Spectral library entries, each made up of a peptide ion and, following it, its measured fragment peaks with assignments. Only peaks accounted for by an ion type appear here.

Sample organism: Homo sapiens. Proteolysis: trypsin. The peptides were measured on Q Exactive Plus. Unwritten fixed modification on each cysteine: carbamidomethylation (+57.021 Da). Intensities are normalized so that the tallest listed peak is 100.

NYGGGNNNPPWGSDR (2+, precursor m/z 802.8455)
-----
175.119; 10.8 [y1]
229.093; 1.3 [NN internal]
250.118; 25.1 [a2]
261.087; 5.3 [b2-NH3]
278.114; 8.9 [b2]
286.113; 1.5 [GNN internal]
290.146; 2.8 [y2]
335.135; 3.2 [b3]
377.177; 6.1 [y3]
400.158; 3.1 [GNNN internal]
407.697; 7.7 [y7++]
434.199; 20.4 [y4]
620.274; 6.4 [y5]
640.272; 6.3 [PPWGSD internal]
717.331; 29.2 [y6]
796.370; 10.3 [y7-H2O]
814.382; 100.0 [y7]
928.430; 11.0 [y8]
1042.474; 6.1 [y9]
1213.529; 5.6 [y11]
1327.579; 23.4 [y13]
-----
Assignment confidence: near certain

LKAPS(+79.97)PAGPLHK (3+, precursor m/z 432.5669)
-----
129.102; 100.0 [y1-H2O]
130.085; 19.5 [y1-NH3]
147.112; 22.8 [y1]
242.185; 6.7 [b2]
266.160; 11.4 [y2-H2O]
276.169; 6.6 [y5++]
284.171; 14.7 [y2]
288.677; 11.5 [b6-H3PO4++]
360.212; 10.5 [y7++]
394.723; 18.2 [y8-H3PO4++]
405.222; 6.9 [GPLH internal]
479.298; 8.9 [b5-H3PO4]
494.313; 9.7 [y4]
542.813; 9.5 [y11-H3PO4++]
551.328; 34.3 [y5]
622.367; 15.5 [y6]
719.421; 11.1 [y7]
-----
Assignment confidence: near certain

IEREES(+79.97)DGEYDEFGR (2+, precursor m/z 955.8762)
-----
175.119; 1.4 [y1]
379.208; 3.3 [y3]
399.235; 1.2 [b3]
508.251; 7.5 [y4]
657.319; 2.1 [b5]
726.339; 2.4 [b6-H3PO4]
785.820; 3.5 [y13-H3PO4++]
841.366; 10.2 [b7-H3PO4]
906.887; 100.0 [precursor-H3PO4++]
972.404; 12.1 [y8]
1305.520; 5.3 [b11-H3PO4]
-----
Assignment confidence: near certain

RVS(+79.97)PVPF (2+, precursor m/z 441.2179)
-----
120.081; 4.4 [imm. F]
166.086; 3.3 [y1]
256.176; 13.4 [b2]
263.138; 100.0 [y2]
325.197; 48.2 [b3-H3PO4]
422.249; 4.0 [b4-H3PO4]
423.174; 3.8 [b3]
521.318; 33.9 [b5-H3PO4]
591.300; 35.9 [a5]
619.295; 22.0 [b5]
-----
Assignment confidence: near certain